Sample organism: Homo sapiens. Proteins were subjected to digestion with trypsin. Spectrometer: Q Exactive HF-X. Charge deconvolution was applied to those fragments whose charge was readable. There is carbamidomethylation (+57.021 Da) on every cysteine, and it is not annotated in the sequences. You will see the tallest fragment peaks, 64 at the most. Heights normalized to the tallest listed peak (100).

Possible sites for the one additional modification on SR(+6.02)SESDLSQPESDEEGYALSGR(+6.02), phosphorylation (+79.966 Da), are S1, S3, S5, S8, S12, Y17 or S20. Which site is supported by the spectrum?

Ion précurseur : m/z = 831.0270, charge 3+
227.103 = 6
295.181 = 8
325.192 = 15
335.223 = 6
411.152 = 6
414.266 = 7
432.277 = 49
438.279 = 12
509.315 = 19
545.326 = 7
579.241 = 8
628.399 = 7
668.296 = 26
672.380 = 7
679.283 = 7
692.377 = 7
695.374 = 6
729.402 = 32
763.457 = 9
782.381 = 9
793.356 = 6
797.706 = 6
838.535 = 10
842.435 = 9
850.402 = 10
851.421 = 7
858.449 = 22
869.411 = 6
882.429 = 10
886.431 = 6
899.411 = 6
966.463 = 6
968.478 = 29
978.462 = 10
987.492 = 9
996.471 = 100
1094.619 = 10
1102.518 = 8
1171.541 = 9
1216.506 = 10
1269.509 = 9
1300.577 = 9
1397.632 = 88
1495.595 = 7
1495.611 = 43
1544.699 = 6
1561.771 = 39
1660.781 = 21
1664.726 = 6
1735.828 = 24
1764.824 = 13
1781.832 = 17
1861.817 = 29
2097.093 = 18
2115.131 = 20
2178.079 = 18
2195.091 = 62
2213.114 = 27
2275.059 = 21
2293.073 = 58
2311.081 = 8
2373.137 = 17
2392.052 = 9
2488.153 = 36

Placement on S12 fits b_9+ at 996.471, y_11+ at 1269.509 and y_13+ at 1495.611; placement on S8 does not. Looking at y_7+ at 729.402, y_8+ at 858.449 and y_9+ at 987.492, the match is with S12, not with Y17. What is seen for b_6+ at 668.296, b_9+ at 996.471 and y_13+ at 1495.611 fits S12 and does not fit S5. The answer is S12, corresponding to SR(+6.02)SESDLSQPES(+79.97)DEEGYALSGR(+6.02).

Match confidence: confident, 99%
Peaks accounted for: [(325.192, "y_3+"), (438.279, "y_4+"), (509.315, "y_5+"), (668.296, "b_6+"), (672.380, "y_6+"), (729.402, "y_7+"), (850.402, "b_8-H2O+"), (858.449, "y_8+"), (968.478, "a_9+"), (978.462, "b_9-H2O+"), (987.492, "y_9+"), (996.471, "b_9+"), (1102.518, "y_10+"), (1171.541, "y_11-H3PO4+"), (1269.509, "y_11+"), (1300.577, "y_12-H3PO4+"), (1397.632, "y_13-H3PO4+"), (1495.611, "y_13+")]